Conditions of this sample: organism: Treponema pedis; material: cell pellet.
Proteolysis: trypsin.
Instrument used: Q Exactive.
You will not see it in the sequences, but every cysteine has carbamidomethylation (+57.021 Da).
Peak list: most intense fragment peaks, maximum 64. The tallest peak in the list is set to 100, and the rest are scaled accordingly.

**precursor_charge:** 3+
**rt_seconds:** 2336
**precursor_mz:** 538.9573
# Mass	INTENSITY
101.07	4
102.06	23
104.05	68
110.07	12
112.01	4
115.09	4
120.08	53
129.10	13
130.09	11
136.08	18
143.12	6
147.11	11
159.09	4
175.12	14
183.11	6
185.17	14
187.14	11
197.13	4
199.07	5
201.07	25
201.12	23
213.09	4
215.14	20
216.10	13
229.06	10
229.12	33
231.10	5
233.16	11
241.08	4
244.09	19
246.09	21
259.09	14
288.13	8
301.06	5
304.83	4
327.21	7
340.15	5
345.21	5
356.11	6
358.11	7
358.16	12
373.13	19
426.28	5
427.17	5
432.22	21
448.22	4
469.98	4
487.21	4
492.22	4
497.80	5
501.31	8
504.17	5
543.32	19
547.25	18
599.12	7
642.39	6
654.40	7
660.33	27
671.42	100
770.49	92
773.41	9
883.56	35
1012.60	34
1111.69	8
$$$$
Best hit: MNEEVEIVGIRPTK - confident
Calculated mass: 1613.8447 Da
Precursor mass error: +3.3 ppm
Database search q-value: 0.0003
Protein match: Elongation factor Tu (tuf, S5ZR24)
Position in protein: 240-253
Measured neutral mass: 1613.850 Da
Residues the ladder does not order: M1-N2, G9-I10, P12-T13
Labelled peaks: 102.06 -> E immonium | 104.05 -> M immonium | 129.10 -> y1-H2O | 130.09 -> y1-NH3 | 147.11 -> y1 | 201.12 -> internal EV-CO | 216.10 -> internal NE-CO | 229.06 -> b2-NH3 | 229.12 -> internal EV | 231.10 -> internal EE-CO | 241.08 -> internal EE-H2O | 244.09 -> internal NE | 246.09 -> b2 | 259.09 -> internal EE | 327.21 -> y6-H2O²⁺ | 340.15 -> internal EEV-H2O | 345.21 -> y3 | 358.11 -> b3-NH3 | 358.16 -> internal EEV | 373.13 -> internal NEE | 426.28 -> internal VGIR | 497.80 -> y9-H2O²⁺ | 501.31 -> y4 | 504.17 -> b4 | 654.40 -> y6-NH3 | 671.42 -> y6 | 770.49 -> y7 | 883.56 -> y8 | 1012.60 -> y9 | 1111.69 -> y10